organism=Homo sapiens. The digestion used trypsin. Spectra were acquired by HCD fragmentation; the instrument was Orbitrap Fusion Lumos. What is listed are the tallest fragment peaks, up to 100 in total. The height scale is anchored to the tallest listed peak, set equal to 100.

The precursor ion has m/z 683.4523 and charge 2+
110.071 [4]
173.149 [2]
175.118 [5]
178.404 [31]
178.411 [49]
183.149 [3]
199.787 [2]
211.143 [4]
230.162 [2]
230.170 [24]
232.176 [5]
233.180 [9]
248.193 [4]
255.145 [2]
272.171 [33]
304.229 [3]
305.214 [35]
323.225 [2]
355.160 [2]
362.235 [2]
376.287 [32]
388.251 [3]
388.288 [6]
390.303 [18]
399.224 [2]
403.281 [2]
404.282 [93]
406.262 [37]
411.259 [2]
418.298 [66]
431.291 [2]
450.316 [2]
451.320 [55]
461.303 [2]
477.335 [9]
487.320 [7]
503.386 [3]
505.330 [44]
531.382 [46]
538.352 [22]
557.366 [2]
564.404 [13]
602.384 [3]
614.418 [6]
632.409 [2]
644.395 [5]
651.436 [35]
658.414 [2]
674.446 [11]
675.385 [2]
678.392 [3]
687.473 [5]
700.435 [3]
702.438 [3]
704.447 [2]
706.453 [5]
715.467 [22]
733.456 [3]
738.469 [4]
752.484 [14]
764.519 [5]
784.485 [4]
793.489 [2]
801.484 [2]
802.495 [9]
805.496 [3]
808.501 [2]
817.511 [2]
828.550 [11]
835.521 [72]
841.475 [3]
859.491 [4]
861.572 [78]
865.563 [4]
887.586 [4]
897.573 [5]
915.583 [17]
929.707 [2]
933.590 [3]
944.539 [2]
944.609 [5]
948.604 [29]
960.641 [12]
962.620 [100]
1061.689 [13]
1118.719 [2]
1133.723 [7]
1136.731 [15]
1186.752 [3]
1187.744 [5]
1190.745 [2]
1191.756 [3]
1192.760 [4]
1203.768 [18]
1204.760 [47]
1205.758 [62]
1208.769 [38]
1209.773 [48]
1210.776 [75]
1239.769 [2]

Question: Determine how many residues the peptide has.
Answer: Number of residues: 7.

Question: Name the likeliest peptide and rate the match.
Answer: [TMTpro]-TVPLLSK[TMTpro]
Conf.: 95%
Other candidates: n/a

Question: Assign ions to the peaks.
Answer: y5+ at 861.572, y1+ at 451.320, b2+ at 505.330, b1+ at 406.262, y3+ at 651.436, tag ion at 305.214, y2+ at 538.352, b4+ at 715.467, b6+ at 915.583, y6+ at 960.641, b5+ at 828.550, p-H2O++ at 674.446, a2+ at 477.335, b2-H2O+ at 487.320, b6-H2O+ at 897.573, a4+ at 687.473, y4+ at 764.519, a6+ at 887.586, b3+ at 602.384, y5++ at 431.291, internal-PLLS at 411.259